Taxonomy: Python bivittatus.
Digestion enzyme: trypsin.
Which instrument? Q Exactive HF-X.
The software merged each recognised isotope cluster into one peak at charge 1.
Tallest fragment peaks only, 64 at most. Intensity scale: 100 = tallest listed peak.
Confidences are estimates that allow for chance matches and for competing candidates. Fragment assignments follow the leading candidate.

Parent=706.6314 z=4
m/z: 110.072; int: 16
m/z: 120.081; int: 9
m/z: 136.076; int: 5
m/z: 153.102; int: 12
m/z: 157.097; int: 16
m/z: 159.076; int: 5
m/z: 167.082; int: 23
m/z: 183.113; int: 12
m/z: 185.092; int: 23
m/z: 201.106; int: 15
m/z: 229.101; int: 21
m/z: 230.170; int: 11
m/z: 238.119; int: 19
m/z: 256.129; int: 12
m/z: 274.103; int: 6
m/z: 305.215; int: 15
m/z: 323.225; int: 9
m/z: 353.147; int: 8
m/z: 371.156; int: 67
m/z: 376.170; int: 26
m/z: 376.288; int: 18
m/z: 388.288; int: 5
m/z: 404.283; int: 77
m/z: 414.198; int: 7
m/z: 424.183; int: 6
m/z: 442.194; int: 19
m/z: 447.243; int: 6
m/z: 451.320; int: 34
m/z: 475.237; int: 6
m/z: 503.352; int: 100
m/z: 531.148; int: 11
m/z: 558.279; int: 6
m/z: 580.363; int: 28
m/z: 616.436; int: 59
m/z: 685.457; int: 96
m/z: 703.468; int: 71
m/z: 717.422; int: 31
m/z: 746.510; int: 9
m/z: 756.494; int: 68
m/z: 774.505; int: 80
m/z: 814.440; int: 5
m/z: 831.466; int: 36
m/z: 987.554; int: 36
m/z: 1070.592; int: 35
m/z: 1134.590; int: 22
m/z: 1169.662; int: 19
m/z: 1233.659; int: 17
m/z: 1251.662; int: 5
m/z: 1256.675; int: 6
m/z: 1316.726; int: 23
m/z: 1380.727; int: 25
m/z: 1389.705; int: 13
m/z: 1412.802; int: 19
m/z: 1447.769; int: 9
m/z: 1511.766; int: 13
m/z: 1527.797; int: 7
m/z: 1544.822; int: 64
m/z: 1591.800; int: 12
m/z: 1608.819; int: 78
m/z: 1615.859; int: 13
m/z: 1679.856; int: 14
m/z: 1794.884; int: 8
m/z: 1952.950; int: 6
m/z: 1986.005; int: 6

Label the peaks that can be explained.
* 451.32 = y1
* 580.36 = y2
* 717.42 = y3
* 831.47 = y4
* 987.55 = y6
* 1134.59 = y7
* 1233.66 = y8
* 1380.73 = y9
* 1511.77 = y10
* 1608.82 = y11
* 1679.86 = y12
* 1794.88 = y13
* 1952.95 = y15
* 404.28 = b1
* 503.35 = b2
* 616.44 = b3
* 703.47 = b4
* 774.51 = b5
* 814.44 = y4-NH3
* 1070.59 = y7-CH4SO
* 1169.66 = y8-CH4SO
* 1316.73 = y9-CH4SO
* 1447.77 = y10-CH4SO
* 1544.82 = y11-CH4SO
* 1591.80 = y11-NH3
* 1615.86 = y12-CH4SO
* 1986.01 = y16-CH4SO
* 685.46 = b4-H2O
* 756.49 = b5-H2O
* 376.29 = a1
* 746.51 = a5
* 157.10 = int GV
* 159.08 = int SA
* 167.08 = int PS-H2O
* 185.09 = int PS
* 201.11 = int PM-CO
* 229.10 = int PM
* 238.12 = int SAP-H2O
* 256.13 = int SAP
* 274.10 = int SAD
* 371.16 = int PSAD
* 376.17 = int PMF
* 442.19 = int PSADA
* 475.24 = int PMFV
* 110.07 = Imm-H
* 120.08 = Imm-F
* 305.22 = cleaved tag

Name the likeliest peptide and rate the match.
[TMTpro]-VVISAPSADAPMFVM[Oxidation]GVNHEK[TMTpro]
Estimated confidence: 99%

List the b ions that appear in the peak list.
b1, b2, b3, b4 and b5.

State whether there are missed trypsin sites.
No.

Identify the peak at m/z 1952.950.
The annotation at m/z 1952.950 is y15, which stands for the last 15 residues (SADAPMFVMGVNHEK), charge 1+.